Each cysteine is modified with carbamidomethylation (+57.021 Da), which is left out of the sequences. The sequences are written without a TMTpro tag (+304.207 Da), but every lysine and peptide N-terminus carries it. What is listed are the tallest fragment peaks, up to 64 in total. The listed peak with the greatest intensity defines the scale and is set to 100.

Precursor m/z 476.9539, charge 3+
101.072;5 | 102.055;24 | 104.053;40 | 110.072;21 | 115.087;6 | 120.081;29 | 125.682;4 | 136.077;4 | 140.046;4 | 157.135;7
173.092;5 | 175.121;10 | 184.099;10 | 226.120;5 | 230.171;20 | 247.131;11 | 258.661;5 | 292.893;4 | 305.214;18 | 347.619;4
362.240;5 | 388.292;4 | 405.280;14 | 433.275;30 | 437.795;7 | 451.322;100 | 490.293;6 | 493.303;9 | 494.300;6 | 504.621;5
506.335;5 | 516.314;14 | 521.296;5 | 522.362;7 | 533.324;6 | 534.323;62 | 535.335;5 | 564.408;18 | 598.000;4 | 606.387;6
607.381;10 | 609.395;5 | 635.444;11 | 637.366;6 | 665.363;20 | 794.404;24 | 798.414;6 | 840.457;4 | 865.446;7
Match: QTMEALK [secure, 99%]
PTMs: only the fixed ones
Formula: C50[13C]14H111N11[15N]4O18S
Calculated monoisotopic mass: 1427.8303 Da
Precursor mass error: +6.7 ppm
Intensity explained: 61%
Backbone bonds with an ion: 6 of 6
From protein: Citron Rho-interacting kinase (Cit, P49025)
Residues: 1051-1057
Protein's organism: Mus musculus
Precursor neutral mass: 1427.840 Da
What each peak is: y1 451.322, b2 534.323, imm. M 104.053, b1 433.275, b4 794.404, imm. E 102.055, b3 665.363, cleaved tag 305.214, y2 564.408, a1 405.280, b2-H2O 516.314, y3 635.444, b5 865.446, a3 637.366, imm. Q 101.072

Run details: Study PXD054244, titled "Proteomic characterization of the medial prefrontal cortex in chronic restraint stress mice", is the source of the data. The origin of the sample is Mus musculus. enzyme=trypsin. Instrument = Orbitrap Fusion Lumos.